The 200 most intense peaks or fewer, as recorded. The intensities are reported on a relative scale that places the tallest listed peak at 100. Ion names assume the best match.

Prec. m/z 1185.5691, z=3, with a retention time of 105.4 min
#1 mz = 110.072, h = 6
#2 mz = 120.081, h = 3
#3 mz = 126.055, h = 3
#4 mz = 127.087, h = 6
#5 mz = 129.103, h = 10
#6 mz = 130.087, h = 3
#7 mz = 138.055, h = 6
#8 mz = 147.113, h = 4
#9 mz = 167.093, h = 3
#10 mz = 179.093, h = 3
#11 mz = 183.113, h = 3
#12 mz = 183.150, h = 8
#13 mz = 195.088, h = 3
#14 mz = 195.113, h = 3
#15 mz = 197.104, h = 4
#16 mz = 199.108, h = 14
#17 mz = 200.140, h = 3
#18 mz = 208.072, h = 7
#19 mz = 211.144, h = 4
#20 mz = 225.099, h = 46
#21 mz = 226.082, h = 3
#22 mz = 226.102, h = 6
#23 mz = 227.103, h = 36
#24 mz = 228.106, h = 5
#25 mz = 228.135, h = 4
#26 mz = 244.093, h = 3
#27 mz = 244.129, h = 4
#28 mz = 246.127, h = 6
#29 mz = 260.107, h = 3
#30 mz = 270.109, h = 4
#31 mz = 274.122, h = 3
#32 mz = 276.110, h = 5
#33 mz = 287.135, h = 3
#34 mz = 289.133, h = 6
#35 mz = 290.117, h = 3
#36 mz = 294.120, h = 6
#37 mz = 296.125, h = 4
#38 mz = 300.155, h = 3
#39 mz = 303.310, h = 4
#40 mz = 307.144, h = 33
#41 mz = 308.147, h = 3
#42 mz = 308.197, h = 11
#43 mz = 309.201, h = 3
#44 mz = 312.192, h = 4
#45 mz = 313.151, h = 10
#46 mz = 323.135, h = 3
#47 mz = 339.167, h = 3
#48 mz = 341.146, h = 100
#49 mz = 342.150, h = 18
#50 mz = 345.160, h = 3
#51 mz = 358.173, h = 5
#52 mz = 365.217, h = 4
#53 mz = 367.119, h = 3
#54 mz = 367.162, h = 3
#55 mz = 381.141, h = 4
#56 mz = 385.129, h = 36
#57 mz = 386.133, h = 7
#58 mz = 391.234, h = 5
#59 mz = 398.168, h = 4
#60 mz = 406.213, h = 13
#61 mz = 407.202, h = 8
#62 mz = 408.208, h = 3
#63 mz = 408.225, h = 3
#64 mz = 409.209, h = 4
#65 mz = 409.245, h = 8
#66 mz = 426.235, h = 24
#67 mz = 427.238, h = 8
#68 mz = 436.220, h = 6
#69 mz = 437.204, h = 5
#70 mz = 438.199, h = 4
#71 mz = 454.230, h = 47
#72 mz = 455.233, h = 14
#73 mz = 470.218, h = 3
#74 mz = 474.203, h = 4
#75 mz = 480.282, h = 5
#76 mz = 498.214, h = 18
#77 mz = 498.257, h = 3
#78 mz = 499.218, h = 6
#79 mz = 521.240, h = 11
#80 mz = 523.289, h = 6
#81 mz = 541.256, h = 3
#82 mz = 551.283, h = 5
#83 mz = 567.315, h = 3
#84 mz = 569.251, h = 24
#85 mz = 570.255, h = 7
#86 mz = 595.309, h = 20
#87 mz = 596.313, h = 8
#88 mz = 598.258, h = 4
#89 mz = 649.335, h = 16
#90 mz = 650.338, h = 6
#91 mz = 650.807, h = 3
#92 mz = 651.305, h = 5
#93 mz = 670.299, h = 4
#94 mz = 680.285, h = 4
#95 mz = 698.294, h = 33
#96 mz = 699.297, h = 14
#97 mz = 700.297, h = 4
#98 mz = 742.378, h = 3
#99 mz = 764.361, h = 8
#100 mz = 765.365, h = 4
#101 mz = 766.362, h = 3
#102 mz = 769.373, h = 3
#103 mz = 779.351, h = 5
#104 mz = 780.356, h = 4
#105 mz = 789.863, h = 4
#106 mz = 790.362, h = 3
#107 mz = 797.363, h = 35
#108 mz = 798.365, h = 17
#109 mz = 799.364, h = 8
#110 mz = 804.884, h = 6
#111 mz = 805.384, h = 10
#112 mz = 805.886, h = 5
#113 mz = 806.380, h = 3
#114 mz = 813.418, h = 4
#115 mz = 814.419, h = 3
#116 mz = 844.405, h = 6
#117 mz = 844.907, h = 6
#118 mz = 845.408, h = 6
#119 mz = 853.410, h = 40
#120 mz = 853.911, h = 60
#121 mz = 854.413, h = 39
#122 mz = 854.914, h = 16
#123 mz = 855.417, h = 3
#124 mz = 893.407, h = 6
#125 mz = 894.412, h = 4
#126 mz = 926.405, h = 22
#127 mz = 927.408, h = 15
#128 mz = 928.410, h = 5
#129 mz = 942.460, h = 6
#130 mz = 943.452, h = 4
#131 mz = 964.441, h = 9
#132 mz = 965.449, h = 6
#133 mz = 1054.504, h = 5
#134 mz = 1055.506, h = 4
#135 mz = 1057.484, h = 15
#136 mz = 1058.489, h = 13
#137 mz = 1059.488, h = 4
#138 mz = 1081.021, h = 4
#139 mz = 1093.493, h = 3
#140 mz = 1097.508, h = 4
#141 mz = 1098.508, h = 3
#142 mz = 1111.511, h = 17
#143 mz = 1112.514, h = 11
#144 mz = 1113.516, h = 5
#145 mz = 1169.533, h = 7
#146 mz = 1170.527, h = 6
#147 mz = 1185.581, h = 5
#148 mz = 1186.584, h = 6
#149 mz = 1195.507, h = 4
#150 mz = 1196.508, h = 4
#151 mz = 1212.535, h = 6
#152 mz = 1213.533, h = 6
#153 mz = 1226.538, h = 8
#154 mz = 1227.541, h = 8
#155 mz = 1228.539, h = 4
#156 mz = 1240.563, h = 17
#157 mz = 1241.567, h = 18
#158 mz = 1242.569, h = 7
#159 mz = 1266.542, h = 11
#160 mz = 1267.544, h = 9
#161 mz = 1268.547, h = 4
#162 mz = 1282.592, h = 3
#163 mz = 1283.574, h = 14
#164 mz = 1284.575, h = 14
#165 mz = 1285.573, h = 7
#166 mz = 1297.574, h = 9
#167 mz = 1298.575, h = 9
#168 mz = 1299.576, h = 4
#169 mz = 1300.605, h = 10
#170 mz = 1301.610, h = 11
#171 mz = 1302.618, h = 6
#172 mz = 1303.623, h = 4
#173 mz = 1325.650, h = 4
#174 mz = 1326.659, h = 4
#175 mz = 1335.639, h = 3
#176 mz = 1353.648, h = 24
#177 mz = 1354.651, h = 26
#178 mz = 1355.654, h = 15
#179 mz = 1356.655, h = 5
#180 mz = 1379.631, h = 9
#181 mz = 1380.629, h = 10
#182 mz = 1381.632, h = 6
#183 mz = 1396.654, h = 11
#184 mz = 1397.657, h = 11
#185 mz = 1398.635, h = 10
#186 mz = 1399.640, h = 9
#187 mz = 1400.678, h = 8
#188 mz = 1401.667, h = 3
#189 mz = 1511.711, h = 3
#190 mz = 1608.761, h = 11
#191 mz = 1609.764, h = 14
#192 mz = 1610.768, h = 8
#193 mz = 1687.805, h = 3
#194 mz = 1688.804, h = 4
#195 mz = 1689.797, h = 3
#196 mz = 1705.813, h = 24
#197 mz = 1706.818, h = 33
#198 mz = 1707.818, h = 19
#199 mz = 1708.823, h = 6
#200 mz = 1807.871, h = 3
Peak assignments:
- int(PEN), 341.15
- y15^2 13C, 853.91
- int(IPEN), 454.23
- b2, 225.10
- y15^2, 853.41
- y15^2 13C2, 854.41
- b3, 385.13
- int(PE), 227.10
- b7, 797.36
- y15 13C, 1706.82
- y2, 307.14
- b6, 698.29
- b5, 569.25
- y15, 1705.81
- b8, 926.41
- int(PPLTAD), 595.31
- y15 13C2, 1707.82
- int(PEN) 13C, 342.15
- b4, 498.21
- b7 13C, 798.37
- y9, 1111.51
- y5, 649.34
- y15^2 13C3, 854.91
- b8 13C, 927.41
- y14 13C, 1609.76
- int(PE-CO), 199.11
- b11, 1283.57
- int(IPEN) 13C, 455.23
- b6 13C, 699.30
- b11 13C, 1284.58
- y3, 406.21
- b12 13C, 1397.66
- y9 13C, 1112.51
- y14, 1608.76
- int(LPP), 308.20
- y4, 521.24
- b11-NH3, 1266.54
- b12, 1396.65
- y12, 1398.64
- y1-H2O, 129.10
- b12-NH3 13C, 1380.63
- y14^2 13C, 805.38
- y12 13C, 1399.64
- y11 13C, 1298.58
- y11, 1297.57
- y8, 964.44
- b12-NH3, 1379.63
- b11-NH3 13C, 1267.54
- y6, 764.36
- int(PPLT), 409.25
- int(IP-CO), 183.15
- y14 13C2, 1610.77
- y10 13C, 1227.54
- int(PPLTAD) 13C, 596.31
- y10, 1226.54
- b7 13C2, 799.36
- b3 13C, 386.13
- b11 13C2, 1285.57
- b5 13C, 570.26
- y5 13C, 650.34
- immonium H, 110.07
- b4 13C, 499.22
- y8 13C, 965.45
- b10 13C, 1213.53
- y15 13C3, 1708.82
- y7, 893.41
- y15-H2O^2 13C2, 845.41
- int(C(+57.02)I-CO), 246.13
- y2-H2O, 289.13
- y14^2, 804.88
- b12-NH3 13C2, 1381.63
- y15-H2O^2, 844.41
- y15-H2O^2 13C, 844.91
- b10, 1212.54
- b2 13C, 226.10
- int(K(+43.01)DA), 358.17
- y9 13C2, 1113.52
- int(PENLP), 551.28
- b8 13C2, 928.41
- y14^2 13C2, 805.89
- int(PE) 13C, 228.11
- b7-H2O, 779.35
- int(PPLTA), 480.28
- a2, 197.10
- int(IP), 211.14
- a6, 670.30
- y10 13C2, 1228.54
- y1, 147.11
- y11 13C2, 1299.58
- y7-H2O^2, 438.20
- y6 13C, 765.37
- b10-NH3^2, 598.26
- b6 13C2, 700.30
- b6-H2O, 680.29
- b11-NH3 13C2, 1268.55
- int(C(+57.02)IAE), 474.20
- b10-NH3 13C, 1196.51
- int(NL), 228.14
- b9, 1097.51
- b10-NH3, 1195.51
- int(DK), 244.13
- y15-H2O 13C, 1688.80
- y7 13C, 894.41
- b7-H2O 13C, 780.36
- int(PLT), 312.19
- a7, 769.37
- int(C(+57.02)I), 274.12
- y2-NH3, 290.12
- int(PP), 195.11
- a4, 470.22
- int(EN), 244.09
- int(EN-H2O), 226.08
- int(VC(+57.02)), 260.11
- int(PEN-H2O), 323.14
- immonium F, 120.08
- b3-H2O, 367.12
- int(AEV), 300.16
- y15-H2O, 1687.81
- int(NL-CO), 200.14
- int(LPP) 13C, 309.20
- y1-NH3, 130.09
- int(C(+57.02)IA), 345.16
- b9 13C, 1098.51
- int(PLTAD), 498.26
- y13, 1511.71
- y15-H2O 13C2, 1689.80
- a5, 541.26
- y9-H2O, 1093.49
- y2 13C, 308.15
- int(K(+43.01)D), 287.14
Proposed sequence: SHC(+57.02)IAEVEK(+43.01)DAIPENLPPLTADFAEDKDVC(+57.02)K
Probability: 90%
Error: +4.2 ppm; Share of listed intensity explained: 76%; Bond coverage: 26 of 30; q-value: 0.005; From protein: Albumin (ALB, P02769); Location: 310-340; Species: Bos taurus; Observed mass: 3553.685 Da

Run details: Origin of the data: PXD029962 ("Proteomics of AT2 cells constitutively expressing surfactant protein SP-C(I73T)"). This one is from Mus musculus. Recorded for this sample: strain: C57BL/6J; material: isolated lung alveolar type 2 cells; genotype: Sftpc I73T knock-in (I73T/CreERT). The peptides come from proteins digested with trypsin. Mass spectrometer Q Exactive HF, fragmentation HCD.